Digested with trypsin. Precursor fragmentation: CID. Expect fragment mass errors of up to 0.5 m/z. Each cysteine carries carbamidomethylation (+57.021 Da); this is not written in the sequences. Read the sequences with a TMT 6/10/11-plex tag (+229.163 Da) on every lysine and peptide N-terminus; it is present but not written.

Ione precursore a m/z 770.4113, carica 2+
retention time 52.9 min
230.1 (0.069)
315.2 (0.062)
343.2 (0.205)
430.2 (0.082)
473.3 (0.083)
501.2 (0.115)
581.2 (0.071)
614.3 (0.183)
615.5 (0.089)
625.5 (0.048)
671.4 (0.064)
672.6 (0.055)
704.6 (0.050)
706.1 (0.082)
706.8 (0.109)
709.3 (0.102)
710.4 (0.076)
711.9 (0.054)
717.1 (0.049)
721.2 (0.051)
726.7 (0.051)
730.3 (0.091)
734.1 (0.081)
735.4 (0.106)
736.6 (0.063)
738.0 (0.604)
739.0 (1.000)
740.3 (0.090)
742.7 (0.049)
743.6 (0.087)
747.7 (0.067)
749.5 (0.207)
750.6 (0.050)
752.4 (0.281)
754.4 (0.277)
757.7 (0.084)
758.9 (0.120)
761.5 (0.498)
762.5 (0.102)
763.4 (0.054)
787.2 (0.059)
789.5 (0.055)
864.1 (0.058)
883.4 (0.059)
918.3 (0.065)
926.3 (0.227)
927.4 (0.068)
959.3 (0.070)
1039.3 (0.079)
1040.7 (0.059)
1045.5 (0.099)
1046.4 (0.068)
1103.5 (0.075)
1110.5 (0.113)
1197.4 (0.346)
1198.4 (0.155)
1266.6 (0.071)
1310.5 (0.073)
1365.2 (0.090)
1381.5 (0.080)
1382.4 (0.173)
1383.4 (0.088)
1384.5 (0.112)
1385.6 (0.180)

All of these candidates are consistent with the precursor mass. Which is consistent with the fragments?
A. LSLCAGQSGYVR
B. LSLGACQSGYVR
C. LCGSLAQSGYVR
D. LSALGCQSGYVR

Answer: D
b and y ions matched to peaks: 11 for A, 12 for B, 9 for C and 16 for D.

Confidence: 99%
Fragment matches: y5 at 581.2, y6 at 709.3, y8 at 926.3, y9 at 1039.3, y10 at 1110.5, y11 at 1197.4, b1 at 343.2, b2 at 430.2, b3 at 501.2, b4 at 614.3, b5 at 671.4, b7 at 959.3, b9 at 1103.5, b10 at 1266.6, a1 at 315.2, a3 at 473.3, p-H2O 2+ at 761.5, b4 isotope at 615.5, y8 isotope at 927.4, y11 isotope at 1198.4